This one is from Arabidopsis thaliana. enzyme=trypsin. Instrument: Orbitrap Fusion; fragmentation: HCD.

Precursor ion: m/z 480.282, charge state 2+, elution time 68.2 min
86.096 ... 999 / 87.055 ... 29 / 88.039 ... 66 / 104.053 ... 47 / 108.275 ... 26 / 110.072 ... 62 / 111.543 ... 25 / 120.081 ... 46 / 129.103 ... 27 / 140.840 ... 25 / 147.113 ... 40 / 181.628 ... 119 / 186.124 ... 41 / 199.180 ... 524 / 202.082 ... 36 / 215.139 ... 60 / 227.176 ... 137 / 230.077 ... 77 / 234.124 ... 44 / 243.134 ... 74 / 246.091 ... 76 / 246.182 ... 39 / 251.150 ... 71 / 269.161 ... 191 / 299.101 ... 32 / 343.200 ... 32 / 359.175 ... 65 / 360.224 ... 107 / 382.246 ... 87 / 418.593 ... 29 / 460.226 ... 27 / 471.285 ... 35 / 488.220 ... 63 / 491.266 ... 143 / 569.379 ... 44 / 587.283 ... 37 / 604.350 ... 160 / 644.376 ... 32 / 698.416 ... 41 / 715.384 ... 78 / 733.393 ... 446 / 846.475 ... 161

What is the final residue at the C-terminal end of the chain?
K, lysine.

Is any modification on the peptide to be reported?
No, there is none to report.

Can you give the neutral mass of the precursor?
958.549 Da, found by subtracting 1.00728 from the m/z and multiplying the difference by 2.

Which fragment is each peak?
86.096 L/I immonium | 87.055 N immonium | 104.053 M immonium | 129.103 y1-H2O | 147.113 y1 | 199.180 a2 | 215.139 internal LE-CO | 227.176 b2 | 243.134 internal LE | 246.091 internal MN | 246.182 y2 | 343.200 y3-NH3 | 359.175 internal IMN | 360.224 y3 | 488.220 internal EIMN | 491.266 y4 | 604.350 y5 | 715.384 y6-H2O | 733.393 y6 | 846.475 y7

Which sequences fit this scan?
{"ILEIMNVK": "firm, 99%"}